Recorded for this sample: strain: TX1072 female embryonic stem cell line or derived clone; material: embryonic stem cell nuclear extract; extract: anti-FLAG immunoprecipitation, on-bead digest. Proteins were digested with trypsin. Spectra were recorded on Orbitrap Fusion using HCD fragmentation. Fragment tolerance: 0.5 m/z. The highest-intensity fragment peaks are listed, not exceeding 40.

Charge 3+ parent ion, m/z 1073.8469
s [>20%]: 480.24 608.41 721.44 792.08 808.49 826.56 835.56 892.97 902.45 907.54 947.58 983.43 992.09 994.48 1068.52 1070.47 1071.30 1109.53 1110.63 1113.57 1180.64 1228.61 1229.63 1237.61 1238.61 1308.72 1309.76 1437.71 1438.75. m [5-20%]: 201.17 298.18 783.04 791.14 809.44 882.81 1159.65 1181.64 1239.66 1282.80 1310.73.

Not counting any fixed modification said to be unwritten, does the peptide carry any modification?
No reportable modification.

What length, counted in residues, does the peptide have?
It contains 34 residues.

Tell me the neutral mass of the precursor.
Take the m/z, subtract 1.00728, multiply what remains by 3, and you get 3218.519 Da.

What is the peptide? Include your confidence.
1) GPGMTGTKGDPAGTGPEASLEAGADSVSLQAFSR, near certain, 99%

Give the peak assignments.
y4 480.24
y5 608.41
y6 721.44
b18-H2O^2+ 783.04
b18^2+ 792.08
y7 808.49
y7 isotope 809.44
b19-H2O^2+ 826.56
b19^2+ 835.56
b10 902.45
y8 907.54
b21-H2O^2+ 947.58
b22-H2O^2+ or b22-NH3^2+ 983.43
b22^2+ 992.09
y9 994.48
b12 1070.47
b12 isotope 1071.30
y10 1109.53
y10 isotope 1110.63
b25^2+ 1113.57
y24^2+ 1159.65
y11 1180.64
y11 isotope 1181.64
b14 1228.61
b14 isotope 1229.63
y12 1237.61
y12 isotope 1238.61
y13 1308.72
y14 1437.71
y14 isotope 1438.75